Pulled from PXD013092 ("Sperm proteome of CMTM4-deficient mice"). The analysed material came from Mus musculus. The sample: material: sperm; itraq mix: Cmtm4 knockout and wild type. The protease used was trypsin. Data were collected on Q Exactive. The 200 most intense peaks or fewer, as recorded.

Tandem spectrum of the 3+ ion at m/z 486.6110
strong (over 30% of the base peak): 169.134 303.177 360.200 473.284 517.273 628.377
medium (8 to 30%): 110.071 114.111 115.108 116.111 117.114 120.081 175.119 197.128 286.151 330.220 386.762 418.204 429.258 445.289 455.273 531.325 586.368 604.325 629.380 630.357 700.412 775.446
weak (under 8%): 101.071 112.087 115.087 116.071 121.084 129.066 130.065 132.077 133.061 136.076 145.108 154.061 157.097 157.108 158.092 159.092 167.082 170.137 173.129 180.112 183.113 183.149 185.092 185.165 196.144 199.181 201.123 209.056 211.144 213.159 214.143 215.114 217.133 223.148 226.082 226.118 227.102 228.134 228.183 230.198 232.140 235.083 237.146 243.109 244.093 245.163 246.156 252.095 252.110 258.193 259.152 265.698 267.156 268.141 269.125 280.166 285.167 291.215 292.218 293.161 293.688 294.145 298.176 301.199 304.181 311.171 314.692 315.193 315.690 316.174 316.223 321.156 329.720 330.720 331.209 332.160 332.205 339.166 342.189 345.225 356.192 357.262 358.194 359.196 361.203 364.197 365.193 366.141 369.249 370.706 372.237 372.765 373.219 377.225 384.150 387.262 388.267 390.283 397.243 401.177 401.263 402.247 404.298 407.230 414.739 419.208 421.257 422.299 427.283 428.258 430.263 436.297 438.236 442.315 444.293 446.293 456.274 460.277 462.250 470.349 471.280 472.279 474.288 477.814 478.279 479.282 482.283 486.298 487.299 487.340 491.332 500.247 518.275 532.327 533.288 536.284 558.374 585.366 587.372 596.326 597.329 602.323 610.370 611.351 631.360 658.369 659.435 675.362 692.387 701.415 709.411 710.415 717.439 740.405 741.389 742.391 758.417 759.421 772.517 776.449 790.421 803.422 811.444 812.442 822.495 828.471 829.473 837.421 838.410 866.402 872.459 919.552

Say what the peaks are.
m/z 175.119: y1
m/z 303.177: y2
m/z 418.204: y3
m/z 517.273: y4
m/z 630.357: y5
m/z 758.417: y6
m/z 872.459: y7
m/z 259.152: b1
m/z 360.200: b2
m/z 473.284: b3
m/z 586.368: b4
m/z 700.412: b5
m/z 828.471: b6
m/z 157.108: y1-18
m/z 158.092: y1-17
m/z 285.167: y2-18
m/z 286.151: y2-17
m/z 401.177: y3-17
m/z 500.247: y4-17
m/z 740.405: y6-18
m/z 741.389: y6-17
m/z 370.706: y6-18^2
m/z 342.189: b2-18
m/z 455.273: b3-18
m/z 811.444: b6-17
m/z 332.205: a2
m/z 445.289: a3
m/z 558.374: a4
m/z 185.165: internal LV-28
m/z 213.159: internal LV
m/z 215.114: internal NQ-28
m/z 228.134: internal LN
m/z 243.109: internal NQ
m/z 244.093: internal DQ
m/z 356.192: internal LNQ
m/z 101.071: imm Q
m/z 112.087: imm R-17
m/z 145.108: tag ion
m/z 114.111: tag reporter
m/z 115.108: tag reporter
m/z 116.111: tag reporter
m/z 117.114: tag reporter
m/z 304.181: y2 M+1
m/z 361.203: b2 M+1
m/z 419.208: y3 M+1
m/z 446.293: a3 M+1
m/z 456.274: b3-18 M+1
m/z 474.288: b3 M+1
m/z 518.275: y4 M+1
m/z 587.372: b4 M+1
m/z 631.360: y5 M+1
m/z 701.415: b5 M+1
m/z 742.391: y6-17 M+1
m/z 759.421: y6 M+1
m/z 812.442: b6-17 M+1
m/z 829.473: b6 M+1

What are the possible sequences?
* (itraq4)-NTILNQLVDQR - confident, 99%

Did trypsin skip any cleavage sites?
None.

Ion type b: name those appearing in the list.
b1, b2, b3, b4, b5 and b6.

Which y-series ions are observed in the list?
y1, y2, y3, y4, y5, y6 and y7.